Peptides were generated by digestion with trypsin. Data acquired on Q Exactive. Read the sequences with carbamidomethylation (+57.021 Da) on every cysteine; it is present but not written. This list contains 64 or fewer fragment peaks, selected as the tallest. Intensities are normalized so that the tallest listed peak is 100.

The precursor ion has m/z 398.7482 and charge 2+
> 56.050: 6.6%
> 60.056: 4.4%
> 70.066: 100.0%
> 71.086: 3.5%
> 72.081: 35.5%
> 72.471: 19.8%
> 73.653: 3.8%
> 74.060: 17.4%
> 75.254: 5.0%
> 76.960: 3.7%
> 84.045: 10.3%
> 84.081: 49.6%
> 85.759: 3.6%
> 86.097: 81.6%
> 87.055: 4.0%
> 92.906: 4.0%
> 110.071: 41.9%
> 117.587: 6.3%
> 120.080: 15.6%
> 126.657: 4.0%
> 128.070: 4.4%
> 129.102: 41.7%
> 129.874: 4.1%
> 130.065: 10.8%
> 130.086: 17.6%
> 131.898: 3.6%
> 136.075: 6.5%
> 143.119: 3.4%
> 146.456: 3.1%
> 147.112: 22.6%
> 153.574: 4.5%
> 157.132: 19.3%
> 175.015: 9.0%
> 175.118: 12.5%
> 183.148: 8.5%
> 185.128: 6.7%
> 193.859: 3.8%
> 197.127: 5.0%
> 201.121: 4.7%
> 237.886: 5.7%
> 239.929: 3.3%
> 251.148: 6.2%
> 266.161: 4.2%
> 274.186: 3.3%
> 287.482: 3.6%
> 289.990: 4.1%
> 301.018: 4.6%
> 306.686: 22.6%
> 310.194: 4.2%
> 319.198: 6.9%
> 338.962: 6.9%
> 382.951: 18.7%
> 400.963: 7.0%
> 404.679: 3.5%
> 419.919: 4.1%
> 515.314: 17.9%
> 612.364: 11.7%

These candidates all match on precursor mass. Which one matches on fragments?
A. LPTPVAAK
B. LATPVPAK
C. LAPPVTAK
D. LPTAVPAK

Answer: C
b and y ions matched to peaks: 1 for A, 4 for B, 6 for C and 1 for D.

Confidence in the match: high
Fragment assignments: 70.066 imm(P), 86.097 imm(L/I), 84.081 imm(K-NH3), 129.102 y1-H2O, 72.081 imm(V), 147.112 y1, 306.686 y6²⁺, 157.132 a2, 515.314 y5, 130.086 y1-NH3, 74.060 imm(T), 612.364 y6, 319.198 y3, 185.128 b2, 197.127 internal PV, 201.121 y2-NH3